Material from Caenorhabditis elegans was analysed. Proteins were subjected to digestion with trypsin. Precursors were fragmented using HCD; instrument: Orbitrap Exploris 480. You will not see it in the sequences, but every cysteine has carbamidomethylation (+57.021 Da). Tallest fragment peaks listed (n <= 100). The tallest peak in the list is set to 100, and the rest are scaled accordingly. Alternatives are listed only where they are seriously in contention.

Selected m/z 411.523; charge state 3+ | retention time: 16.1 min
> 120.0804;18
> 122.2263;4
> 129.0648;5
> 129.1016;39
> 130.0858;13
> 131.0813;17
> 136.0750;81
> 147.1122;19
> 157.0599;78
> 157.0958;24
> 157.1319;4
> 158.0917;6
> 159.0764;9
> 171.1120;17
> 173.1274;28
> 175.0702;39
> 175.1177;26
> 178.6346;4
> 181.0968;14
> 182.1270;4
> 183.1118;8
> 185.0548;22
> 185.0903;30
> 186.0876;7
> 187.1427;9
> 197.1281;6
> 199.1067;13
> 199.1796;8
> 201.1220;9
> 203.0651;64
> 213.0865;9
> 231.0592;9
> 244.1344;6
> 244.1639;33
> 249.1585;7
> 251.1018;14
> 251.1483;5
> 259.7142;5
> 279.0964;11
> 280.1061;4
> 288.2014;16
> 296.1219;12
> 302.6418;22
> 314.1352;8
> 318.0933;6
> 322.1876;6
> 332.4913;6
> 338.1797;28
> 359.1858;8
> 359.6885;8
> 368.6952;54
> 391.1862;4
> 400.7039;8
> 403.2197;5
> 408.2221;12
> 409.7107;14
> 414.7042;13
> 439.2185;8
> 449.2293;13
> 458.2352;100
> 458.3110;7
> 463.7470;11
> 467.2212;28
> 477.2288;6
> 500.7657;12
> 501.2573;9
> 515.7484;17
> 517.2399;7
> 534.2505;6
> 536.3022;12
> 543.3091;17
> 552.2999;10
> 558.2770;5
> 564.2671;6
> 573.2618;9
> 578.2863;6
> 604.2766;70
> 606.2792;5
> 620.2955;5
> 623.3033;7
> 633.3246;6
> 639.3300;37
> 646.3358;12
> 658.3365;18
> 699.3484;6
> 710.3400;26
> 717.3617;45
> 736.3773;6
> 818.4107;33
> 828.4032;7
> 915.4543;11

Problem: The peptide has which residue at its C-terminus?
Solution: Arginine (R)

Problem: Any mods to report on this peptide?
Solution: Negative.

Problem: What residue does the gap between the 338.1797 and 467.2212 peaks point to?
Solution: The gap comes to 129.0415. The residue that fits is glutamate (E), residue mass 129.0426.

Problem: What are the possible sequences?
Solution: SDDPTLHEYR
ID confidence: 99%

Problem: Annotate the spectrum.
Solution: 458.24 = y7++, 136.08 = Imm-Y, 604.28 = y4, 203.07 = b2, 717.36 = y5, 175.07 = a2, 818.41 = y6, 185.09 = internal DP-CO, 467.22 = y3, 338.18 = y2, 175.12 = y1, 185.05 = b2-H2O, 302.64 = y4++, 171.11 = internal PT-CO, 515.75 = y8++, 181.10 = internal PT-H2O, 409.71 = y6++, 449.23 = y7-H2O++, 199.11 = internal PT, 296.12 = internal DPT-H2O, 915.45 = y7, 573.26 = y9++, 231.06 = internal DD, 213.09 = internal DP, 314.14 = internal DPT, 400.70 = y6-H2O++, 359.19 = y5++, 578.29 = internal PTLHE, 699.35 = y5-H2O, 158.09 = y1-NH3, 318.09 = b3, 251.15 = internal LH

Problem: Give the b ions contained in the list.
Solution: b2 and b3.